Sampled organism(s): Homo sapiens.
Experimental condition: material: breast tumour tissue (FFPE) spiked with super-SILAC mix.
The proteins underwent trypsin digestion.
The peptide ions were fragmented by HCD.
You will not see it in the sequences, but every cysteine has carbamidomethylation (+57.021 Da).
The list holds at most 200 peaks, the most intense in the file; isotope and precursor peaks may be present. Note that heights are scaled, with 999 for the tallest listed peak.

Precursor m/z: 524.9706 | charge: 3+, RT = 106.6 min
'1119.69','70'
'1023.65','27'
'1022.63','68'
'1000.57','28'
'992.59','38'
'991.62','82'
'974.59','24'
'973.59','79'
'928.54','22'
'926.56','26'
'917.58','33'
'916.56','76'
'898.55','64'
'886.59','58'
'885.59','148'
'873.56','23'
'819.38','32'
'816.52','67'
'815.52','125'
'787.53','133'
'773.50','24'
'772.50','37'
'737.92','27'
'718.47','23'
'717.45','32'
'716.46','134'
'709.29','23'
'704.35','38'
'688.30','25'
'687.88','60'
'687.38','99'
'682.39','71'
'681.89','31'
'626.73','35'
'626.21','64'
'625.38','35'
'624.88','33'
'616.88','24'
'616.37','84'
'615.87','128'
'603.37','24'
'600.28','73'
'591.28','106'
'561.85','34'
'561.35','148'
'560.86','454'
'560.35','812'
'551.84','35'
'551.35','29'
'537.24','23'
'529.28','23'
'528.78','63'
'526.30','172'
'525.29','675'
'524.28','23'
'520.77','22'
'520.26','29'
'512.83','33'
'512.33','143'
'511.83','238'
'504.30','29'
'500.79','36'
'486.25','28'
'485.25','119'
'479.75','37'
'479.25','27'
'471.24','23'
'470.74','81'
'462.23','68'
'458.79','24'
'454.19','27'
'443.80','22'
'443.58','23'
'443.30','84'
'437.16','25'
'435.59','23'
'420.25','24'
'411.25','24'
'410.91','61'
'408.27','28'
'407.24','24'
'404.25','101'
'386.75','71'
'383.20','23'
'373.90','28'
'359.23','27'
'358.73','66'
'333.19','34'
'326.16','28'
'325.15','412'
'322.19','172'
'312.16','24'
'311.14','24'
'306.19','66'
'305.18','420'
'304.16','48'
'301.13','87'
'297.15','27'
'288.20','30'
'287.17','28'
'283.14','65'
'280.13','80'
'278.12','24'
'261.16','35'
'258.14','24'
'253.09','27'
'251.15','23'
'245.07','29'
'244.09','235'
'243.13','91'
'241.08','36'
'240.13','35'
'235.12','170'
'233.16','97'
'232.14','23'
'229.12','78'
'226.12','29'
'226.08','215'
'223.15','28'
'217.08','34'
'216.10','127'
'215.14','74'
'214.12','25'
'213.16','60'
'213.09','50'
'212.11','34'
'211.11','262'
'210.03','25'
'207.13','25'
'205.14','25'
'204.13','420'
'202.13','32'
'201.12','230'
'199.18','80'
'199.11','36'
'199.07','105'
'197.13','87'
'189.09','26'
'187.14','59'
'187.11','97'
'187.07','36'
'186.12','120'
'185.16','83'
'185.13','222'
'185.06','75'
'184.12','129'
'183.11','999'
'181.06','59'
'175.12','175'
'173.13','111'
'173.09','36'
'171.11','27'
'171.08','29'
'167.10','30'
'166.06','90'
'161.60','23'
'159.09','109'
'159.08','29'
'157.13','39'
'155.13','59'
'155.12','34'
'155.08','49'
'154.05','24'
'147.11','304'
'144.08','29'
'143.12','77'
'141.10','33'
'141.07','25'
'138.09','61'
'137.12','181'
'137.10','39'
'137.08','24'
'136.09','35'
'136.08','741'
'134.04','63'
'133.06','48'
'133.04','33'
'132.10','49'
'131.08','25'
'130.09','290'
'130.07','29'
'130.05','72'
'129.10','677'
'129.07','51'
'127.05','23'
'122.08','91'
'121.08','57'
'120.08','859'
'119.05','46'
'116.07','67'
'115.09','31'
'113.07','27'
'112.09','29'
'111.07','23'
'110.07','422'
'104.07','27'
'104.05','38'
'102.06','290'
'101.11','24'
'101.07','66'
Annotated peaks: 147.11: y1 +K, 204.13: y2 +G, 305.18: y3 +T, 404.25: y4 +V, 772.50: y7 +RVL, 386.75: y7^2, 885.59: y8 +I, 443.30: y8^2, 511.83: y9^2 +H, 560.35: y10^2 +P, 624.88: y11^2 +E, 681.89: y12^2 +N, 211.11: b2 +(-17.03)-QV, 325.15: b3 +N, 454.19: b4 +E, 688.30: b6 +PH, 479.25: b8^2 +IR, 528.78: b9^2 +V, 129.10: y1-H2O, 130.09: y1-NH3, 186.12: y2-H2O, 187.11: y2-NH3, 287.17: y3-H2O, 551.35: y10-H2O^2, 551.84: y10-NH3^2, 615.87: y11-H2O^2, 437.16: b4-NH3, 470.74: b8-NH3^2, 520.26: b9-NH3^2, 183.11: a2, 297.15: a3, 240.13: int VTG-H2O, 258.14: int VTG, 504.30: int PHIR, 603.37: int PHIRV, 716.46: int PHIRVL, 101.07: imm. Q, 101.11: imm. K, 102.06: imm. E, 110.07: imm. H, 112.09: imm. R-NH3, 111.07: imm. H M+1, 184.12: a2 M+1, 205.14: y2 M+1, 212.11: b2 M+1, 306.19: y3 M+1, 326.16: b3 M+1, 471.24: b8-NH3^2 M+1, 512.33: y9^2 M+1, 512.83: y9^2 M+2, 529.28: b9^2 M+1, 560.86: y10^2 M+1, 561.35: y10^2 M+2, 561.85: y10^2 M+3, 616.37: y11-H2O^2 M+1, 625.38: y11^2 M+1, 717.45: int PHIRVL M+1, 773.50: y7 M+1, 886.59: y8 M+1
Sequences that fit:
1) (-17.03)-QVNEPHIRVLVTGK | 99%
Chemical formula: C70H117N21O20
Monoisotopic mass: 1571.8784 Da
Precursor error: +7.4 ppm
Backbone bonds with an ion: 12 of 13
Residues the ladder does not order: Q1-V2